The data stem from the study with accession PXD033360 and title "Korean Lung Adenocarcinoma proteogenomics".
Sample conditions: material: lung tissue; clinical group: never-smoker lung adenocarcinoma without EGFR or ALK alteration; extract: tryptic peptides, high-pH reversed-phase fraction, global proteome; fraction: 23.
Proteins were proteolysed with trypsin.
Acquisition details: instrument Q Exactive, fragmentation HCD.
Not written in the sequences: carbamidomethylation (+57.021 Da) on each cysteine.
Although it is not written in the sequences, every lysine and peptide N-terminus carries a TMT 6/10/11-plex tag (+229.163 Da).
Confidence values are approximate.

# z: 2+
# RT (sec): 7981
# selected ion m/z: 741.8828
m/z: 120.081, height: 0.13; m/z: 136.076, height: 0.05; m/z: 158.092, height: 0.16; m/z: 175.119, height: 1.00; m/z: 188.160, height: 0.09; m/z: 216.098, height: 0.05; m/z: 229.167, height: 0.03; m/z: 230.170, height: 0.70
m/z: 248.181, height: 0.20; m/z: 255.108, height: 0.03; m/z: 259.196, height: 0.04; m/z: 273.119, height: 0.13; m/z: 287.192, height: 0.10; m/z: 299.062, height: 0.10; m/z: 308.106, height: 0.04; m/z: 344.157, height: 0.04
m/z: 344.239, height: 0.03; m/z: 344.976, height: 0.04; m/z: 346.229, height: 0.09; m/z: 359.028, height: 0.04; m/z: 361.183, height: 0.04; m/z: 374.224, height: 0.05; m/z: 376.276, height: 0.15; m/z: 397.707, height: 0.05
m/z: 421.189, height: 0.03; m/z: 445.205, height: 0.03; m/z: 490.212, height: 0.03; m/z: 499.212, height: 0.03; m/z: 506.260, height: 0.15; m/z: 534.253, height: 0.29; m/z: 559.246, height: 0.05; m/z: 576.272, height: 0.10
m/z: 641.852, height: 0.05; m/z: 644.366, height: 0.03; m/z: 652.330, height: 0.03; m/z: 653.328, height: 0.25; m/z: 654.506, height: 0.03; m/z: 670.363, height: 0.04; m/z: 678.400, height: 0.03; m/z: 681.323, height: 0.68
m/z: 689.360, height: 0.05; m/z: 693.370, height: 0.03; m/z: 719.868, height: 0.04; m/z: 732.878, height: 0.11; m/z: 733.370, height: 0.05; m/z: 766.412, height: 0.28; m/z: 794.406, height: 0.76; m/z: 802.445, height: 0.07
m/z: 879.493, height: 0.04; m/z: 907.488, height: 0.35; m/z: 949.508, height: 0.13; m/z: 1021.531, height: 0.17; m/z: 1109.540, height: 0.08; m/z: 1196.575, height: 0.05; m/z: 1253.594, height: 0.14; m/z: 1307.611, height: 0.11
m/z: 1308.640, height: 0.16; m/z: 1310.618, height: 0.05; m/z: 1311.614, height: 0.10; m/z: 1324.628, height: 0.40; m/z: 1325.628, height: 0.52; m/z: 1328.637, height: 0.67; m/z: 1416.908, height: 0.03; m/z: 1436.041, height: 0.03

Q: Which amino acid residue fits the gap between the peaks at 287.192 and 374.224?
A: Observed difference: 87.032. Matching residue: serine (S). Residue mass: 87.032.

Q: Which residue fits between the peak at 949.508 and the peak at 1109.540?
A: The spacing comes out at 160.032. That corresponds to cysteine (C) with carbamidomethylation, residue mass 160.031.

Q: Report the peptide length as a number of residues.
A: 11 amino acid residues.

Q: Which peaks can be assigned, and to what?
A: 175.119: y1, 361.183: y3, 576.272: y5, 689.360: y6, 802.445: y7, 949.508: y8, 1109.540: y9, 1196.575: y10, 287.192: b1, 374.224: b2, 534.253: b3, 681.323: b4, 794.406: b5, 907.488: b6, 1021.531: b7, 1308.640: b10, 158.092: y1-NH3, 273.119: y2-NH3, 344.157: y3-NH3, 445.205: y4-NH3, 559.246: y5-NH3, 259.196: a1, 346.229: a2, 506.260: a3, 653.328: a4, 766.412: a5, 879.493: a6, 732.878: precursor-H2O 2+, 733.370: precursor-NH3 2+, 216.098: int NT, 308.106: int CF, 421.189: int CFL, 120.081: imm. F, 230.170: tag ion

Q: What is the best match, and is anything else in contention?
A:
  GSCFLINTADR [confident]

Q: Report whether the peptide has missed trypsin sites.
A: There are none.

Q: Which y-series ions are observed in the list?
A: y1, y3, y5, y6, y7, y8, y9 and y10.